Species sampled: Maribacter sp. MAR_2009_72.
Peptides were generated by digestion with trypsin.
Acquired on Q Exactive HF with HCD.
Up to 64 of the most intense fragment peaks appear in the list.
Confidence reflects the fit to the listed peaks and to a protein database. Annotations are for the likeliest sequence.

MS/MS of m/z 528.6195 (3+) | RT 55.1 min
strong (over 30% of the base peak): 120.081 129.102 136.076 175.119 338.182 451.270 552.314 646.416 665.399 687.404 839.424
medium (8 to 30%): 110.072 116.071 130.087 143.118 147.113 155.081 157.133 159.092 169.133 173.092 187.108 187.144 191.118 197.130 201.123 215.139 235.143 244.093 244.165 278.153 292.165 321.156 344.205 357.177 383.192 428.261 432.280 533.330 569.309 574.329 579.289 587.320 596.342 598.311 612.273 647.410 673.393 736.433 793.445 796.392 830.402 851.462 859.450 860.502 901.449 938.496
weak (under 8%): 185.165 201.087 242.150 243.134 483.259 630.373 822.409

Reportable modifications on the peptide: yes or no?
No.

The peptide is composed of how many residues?
The peptide has 13 residues.

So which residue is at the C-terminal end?
R, that is, arginine.

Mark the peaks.
- y1 +R, 175.12
- y2 +Y, 338.18
- y3 +I, 451.27
- y4 +T, 552.31
- y5 +L, 665.40
- y6 +A, 736.43
- y7 +D, 851.46
- b2 +EA, 201.09
- y2-NH3, 321.16
- b5-H2O, 587.32
- b7-H2O, 830.40
- b8-H2O, 901.45
- a2, 173.09
- internal LQD, 357.18
- imm Y, 136.08

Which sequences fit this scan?
EAYKLQDALTIYR - 99%

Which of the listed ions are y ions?
y1, y2, y3, y4, y5, y6 and y7.

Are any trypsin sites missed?
1 found, after K4.